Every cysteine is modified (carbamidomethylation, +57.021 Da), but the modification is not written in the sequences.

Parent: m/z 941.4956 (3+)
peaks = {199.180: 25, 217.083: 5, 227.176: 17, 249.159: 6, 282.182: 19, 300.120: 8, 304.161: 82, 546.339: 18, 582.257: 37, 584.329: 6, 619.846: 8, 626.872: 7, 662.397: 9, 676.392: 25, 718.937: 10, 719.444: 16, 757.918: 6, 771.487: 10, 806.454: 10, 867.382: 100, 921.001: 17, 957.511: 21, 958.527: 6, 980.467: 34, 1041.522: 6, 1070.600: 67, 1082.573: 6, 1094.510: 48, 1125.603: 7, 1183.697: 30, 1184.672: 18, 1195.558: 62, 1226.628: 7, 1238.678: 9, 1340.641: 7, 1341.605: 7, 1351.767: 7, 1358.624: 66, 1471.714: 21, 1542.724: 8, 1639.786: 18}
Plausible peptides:
1. ILYRPKPSDLPAIYTNLGIDYDER (confidence 99%)
PTMs: none
Chemical formula: C129H200N32O39
Theoretical neutral mass: 2821.4650 Da
Share of listed intensity explained: 79%
Bond coverage: 14 of 23
From protein: Prohibitin (DPMN_007351, A0A9D4RVY5)
Location: 40-63
Protein's organism: Dreissena polymorpha
Precursor neutral mass: 2821.465 Da
Order not fixed by the main ion series: Y3-R4, P5-K6, P7-D9, G18-D20, Y21-D22, E23-R24
Interpreted peaks: a2 199.180 | b2 227.176 | internal LPA 282.182 | internal PSD 300.120 | y2 304.161 | b4 546.339 | y4 582.257 | b12 2+ 676.392 | b6 771.487 | y7 867.382 | y8 980.467 | b9 1070.600 | y9 1094.510 | b10 1183.697 | y10 1195.558 | y11-NH3 1341.605 | b12 1351.767 | y11 1358.624 | y12 1471.714 | y13 1542.724 | y14 1639.786

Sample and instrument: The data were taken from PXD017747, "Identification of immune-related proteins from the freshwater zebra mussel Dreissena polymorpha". Source species: Dreissena polymorpha. Digested with trypsin. Source instrument: Q Exactive HF.